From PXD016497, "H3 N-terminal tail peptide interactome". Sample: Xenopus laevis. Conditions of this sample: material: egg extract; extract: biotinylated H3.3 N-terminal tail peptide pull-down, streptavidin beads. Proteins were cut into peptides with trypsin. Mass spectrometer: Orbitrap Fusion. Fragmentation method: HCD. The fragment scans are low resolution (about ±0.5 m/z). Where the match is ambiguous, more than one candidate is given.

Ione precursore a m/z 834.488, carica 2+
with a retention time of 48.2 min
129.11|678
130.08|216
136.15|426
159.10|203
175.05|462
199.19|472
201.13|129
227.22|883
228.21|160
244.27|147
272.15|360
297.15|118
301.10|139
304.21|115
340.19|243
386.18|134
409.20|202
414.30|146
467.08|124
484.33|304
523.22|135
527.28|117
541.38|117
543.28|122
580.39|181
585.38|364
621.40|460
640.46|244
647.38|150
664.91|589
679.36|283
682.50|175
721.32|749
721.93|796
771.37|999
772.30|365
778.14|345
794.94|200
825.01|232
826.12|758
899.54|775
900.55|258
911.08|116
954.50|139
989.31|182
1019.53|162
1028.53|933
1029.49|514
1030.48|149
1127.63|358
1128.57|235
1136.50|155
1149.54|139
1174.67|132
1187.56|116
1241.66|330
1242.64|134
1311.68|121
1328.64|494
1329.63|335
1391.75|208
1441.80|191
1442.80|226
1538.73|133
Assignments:
| m/z | ion |
|---|---|
| 175.05 | y1 +R |
| 484.33 | y4 +PVL |
| 585.38 | y5 +T |
| 771.37 | y7 +GE |
| 386.18 | y7++ |
| 899.54 | y8 +K |
| 1028.53 | y9 +E |
| 1127.63 | y10 +V |
| 1241.66 | y11 +N |
| 621.40 | y11++ |
| 1328.64 | y12 +S |
| 664.91 | y12++ |
| 1441.80 | y13 +L |
| 721.32 | y13++ |
| 778.14 | y14++ +L |
| 227.22 | b2 +LL |
| 340.19 | b3 +L |
| 541.38 | b5 +SN |
| 640.46 | b6 +V |
| 954.50 | b9 +EKG |
| 1311.68 | y12-NH3 |
| 409.20 | b4-H2O |
| 523.22 | b5-H2O |
| 199.19 | a2 |
| 772.30 | y7 isotope |
| 900.55 | y8 isotope |
| 1029.49 | y9 isotope |
| 1128.57 | y10 isotope |
| 1242.64 | y11 isotope |
| 1329.63 | y12 isotope |
Matches:
  LLLSNVEKGETPVLR (high, 99%)
Modifications: none | Chemical formula: C74H130N20O23 | Monoisotopic mass: 1666.9618 Da | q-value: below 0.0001 | Neutral mass: 1666.961 Da | Residues whose order the peaks leave open: P12-L14